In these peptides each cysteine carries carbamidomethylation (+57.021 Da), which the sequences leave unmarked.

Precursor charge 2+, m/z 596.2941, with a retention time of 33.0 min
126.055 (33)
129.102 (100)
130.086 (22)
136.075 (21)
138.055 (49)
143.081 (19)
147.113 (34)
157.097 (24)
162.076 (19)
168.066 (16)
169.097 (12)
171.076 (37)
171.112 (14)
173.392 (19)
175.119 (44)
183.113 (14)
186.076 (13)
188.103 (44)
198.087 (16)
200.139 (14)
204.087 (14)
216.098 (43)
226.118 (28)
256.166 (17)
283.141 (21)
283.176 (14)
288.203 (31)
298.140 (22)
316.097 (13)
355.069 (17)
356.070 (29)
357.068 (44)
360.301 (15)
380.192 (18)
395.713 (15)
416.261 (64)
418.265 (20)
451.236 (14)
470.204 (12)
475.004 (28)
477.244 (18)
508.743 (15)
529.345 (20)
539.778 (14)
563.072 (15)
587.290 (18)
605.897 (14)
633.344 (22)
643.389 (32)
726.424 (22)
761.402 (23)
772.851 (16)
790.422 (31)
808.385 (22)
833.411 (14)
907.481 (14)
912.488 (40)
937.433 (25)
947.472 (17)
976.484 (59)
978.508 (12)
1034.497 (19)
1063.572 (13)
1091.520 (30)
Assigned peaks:
y3	416.261
y8	976.484
a2	188.103
y1	175.119
b2	216.098
y8-CH4SO	912.488
y5	643.389
y2	288.203
y6	790.422
y6-CH4SO	726.424
y4	529.345
p-H2O++	587.290
b2-H2O	198.087
y6++	395.713
y7-H2O++	451.236
Putative peptide: NTGEM(ox)NIQLR - 99%
Modified residues: oxidation on M5 | Calculated monoisotopic mass: 1190.5714 Da | Matched intensity: 31% | Cleavages seen: 7 of 9 | Precursor neutral mass: 1190.574 Da

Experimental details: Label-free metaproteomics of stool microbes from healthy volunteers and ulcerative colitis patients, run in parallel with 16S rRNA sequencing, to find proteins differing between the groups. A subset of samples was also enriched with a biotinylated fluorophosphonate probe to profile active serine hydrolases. The sample: organism: human gut microbiota; material: fecal microbes (stool). Proteolytic enzyme: trypsin. MS instrument: Orbitrap Fusion | fragmentation: HCD.